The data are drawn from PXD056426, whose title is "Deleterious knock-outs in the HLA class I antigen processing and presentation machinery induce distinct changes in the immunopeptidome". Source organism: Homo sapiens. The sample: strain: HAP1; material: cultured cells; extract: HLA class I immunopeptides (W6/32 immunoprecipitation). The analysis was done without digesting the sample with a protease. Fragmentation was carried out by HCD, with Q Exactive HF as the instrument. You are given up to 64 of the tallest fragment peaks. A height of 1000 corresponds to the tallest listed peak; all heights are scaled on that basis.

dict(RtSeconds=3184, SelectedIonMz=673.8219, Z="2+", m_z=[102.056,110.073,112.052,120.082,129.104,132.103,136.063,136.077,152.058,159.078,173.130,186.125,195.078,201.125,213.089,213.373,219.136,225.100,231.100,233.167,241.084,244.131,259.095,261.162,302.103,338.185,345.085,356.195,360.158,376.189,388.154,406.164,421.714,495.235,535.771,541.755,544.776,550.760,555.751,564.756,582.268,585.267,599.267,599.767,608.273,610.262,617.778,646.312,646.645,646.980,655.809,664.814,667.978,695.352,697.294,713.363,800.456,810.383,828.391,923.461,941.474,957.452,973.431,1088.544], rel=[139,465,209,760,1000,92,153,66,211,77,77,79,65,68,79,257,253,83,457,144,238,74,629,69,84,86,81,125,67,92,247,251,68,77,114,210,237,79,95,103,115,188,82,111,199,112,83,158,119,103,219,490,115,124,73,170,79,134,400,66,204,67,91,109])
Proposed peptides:
1) EEFLDKNDHSL, 99%
Modifications: none | Formula: C58H87N15O22 | Precursor error: +10.6 ppm | Matched intensity: 64% | Bond coverage: 8 of 10 | Measured neutral mass: 1345.629 Da | Order not shown by the fragments: N7-D8
Annotated peaks:
ion	m/z
a1	102.056
H immonium	110.073
F immonium	120.082
y1	132.103
y2-H2O	201.125
y2	219.136
int. HS	225.100
a2	231.100
int. FL-CO	233.167
b2-H2O	241.084
int. DK	244.131
b2	259.095
int. FL	261.162
y3-H2O	338.185
y3	356.195
int. FLD	376.189
b3-H2O	388.154
b3	406.164
int. KNDH	495.235
y9-H2O++	535.771
y9++	544.776
b9-H2O++	555.751
b9++	564.756
y5	585.267
b10-H2O++	599.267
b10-H2O++ isotope	599.767
b10++	608.273
parent-H2O++	664.814
y6-H2O	695.352
y6	713.363
y7-H2O	810.383
y7	828.391
y8-H2O	923.461
y8	941.474
b8-H2O	973.431
y9	1088.544